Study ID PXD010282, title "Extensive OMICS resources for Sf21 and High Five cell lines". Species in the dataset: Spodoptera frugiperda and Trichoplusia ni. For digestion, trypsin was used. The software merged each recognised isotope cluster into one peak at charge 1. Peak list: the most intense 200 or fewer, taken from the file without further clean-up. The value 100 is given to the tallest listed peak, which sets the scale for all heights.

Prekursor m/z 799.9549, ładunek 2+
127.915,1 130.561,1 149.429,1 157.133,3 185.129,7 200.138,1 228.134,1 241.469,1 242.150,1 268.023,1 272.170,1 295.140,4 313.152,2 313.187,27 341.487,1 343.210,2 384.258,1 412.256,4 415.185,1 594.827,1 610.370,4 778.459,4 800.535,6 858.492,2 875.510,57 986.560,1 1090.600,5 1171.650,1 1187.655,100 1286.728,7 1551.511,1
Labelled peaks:
272.170	y2+
343.210	y3+
610.370	y6+
778.459	y8+
875.510	y9+
1090.600	y11+
1187.655	y12+
1286.728	y13+
185.129	b2+
313.187	b3+
412.256	b4+
858.492	y9-NH3+
157.133	a2+
200.138	int. QV-CO
228.134	int. QV
242.150	int. LQ
295.140	int. PSQ-H2O
313.152	int. PSQ
ID: ALQVPSQPPAPAVAPR [99%]
Modifications: none; Formula: C72H119N21O20; Precursor error: +0.8 ppm; Bond coverage: 9 of 15; Organism: Trichoplusia ni; Neutral mass: 1597.895 Da; Order taken from the database: A1-L2, S6-Q7, P9-A10, P11-V13, P15-R16